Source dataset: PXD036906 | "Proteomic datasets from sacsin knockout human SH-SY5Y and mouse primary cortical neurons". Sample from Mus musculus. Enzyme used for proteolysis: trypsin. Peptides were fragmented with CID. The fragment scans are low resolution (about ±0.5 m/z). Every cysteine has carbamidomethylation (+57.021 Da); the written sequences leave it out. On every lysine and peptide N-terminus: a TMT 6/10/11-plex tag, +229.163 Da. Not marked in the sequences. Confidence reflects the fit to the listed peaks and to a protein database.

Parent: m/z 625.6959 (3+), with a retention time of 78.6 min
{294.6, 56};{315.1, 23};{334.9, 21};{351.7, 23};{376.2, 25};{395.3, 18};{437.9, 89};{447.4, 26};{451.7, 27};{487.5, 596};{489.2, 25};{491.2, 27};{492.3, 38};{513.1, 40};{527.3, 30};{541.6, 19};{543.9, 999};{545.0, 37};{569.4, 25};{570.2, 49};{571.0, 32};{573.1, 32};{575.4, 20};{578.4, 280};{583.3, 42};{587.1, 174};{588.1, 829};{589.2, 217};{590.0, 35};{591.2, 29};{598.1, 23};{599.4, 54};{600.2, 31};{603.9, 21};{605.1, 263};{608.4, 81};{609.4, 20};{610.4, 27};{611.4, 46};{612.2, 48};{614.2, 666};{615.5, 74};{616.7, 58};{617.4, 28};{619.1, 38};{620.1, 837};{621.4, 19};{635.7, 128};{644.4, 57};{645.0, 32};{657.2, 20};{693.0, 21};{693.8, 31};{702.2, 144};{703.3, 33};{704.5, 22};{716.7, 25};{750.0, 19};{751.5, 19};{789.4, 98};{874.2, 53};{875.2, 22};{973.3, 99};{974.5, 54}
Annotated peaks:
  376.2 y(1)
  491.2 y(2)
  588.1 y(3)
  702.2 y(4)
  789.4 y(5)
  610.4 y(9)^2+
  874.2 b(7)
  437.9 b(7)^2+
  973.3 b(8)
  487.5 b(8)^2+
  543.9 b(9)^2+
  587.1 b(10)^2+
  570.2 y(3)-H2O
  578.4 b(10)-H2O^2+
  635.7 b(11)-H2O^2+ or b(11)-NH3^2+
  589.2 y(3) 13C
  703.3 y(4) 13C
  875.2 b(7) 13C
Interpretation: AIGNAFAVLSNPDK
Confidence in the match: 99%
Chemical formula: C79[13C]8H141N19[15N]2O24
Calculated monoisotopic mass: 1874.0667 Da
Intensity explained: 55%
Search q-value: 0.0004
Precursor neutral mass: 1874.066 Da
Order taken from the database: A1-A5, F6-A7